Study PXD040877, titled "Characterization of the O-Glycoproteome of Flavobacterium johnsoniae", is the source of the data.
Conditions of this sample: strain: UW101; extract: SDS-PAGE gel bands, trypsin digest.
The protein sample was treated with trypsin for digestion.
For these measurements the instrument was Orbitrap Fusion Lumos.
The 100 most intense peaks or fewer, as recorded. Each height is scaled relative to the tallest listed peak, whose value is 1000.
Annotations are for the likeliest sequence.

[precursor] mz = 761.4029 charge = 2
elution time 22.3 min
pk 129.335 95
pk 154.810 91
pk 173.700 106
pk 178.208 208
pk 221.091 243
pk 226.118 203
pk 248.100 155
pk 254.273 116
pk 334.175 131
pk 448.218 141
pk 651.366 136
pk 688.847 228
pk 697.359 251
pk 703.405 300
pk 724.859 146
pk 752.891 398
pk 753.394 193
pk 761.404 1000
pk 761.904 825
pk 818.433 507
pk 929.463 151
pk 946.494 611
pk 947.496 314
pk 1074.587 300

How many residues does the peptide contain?
A total of 13 residues.

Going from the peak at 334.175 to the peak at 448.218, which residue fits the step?
Between the peaks lies a gap of 114.043, matching asparagine (N), for which the residue mass is 114.043.

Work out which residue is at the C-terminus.
It is lysine (K).

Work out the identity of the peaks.
703.405 [y6+]; 818.433 [y7+]; 946.494 [y8+]; 1074.587 [y9+]; 651.366 [y11++]; 221.091 [b2+]; 334.175 [b3+]; 448.218 [b4+]; 929.463 [y8-NH3+]; 752.891 [precursor-NH3++]; 761.404 [precursor++]; 753.394 [precursor-NH3++ isotope]; 761.904 [precursor++ isotope]; 947.496 [y8+ isotope]

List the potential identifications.
YGLNKQDGTELRK (secure, 99%)

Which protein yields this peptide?
DUF3078 domain-containing protein (Fjoh_1522, A5FJS1), residues 93 to 105.

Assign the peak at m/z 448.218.
For m/z 448.218, the assignment is b4+: the first 4 residues (YGLN), charge 1+.

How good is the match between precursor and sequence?
theoretical_mz=761.4046; error=-2.3 ppm.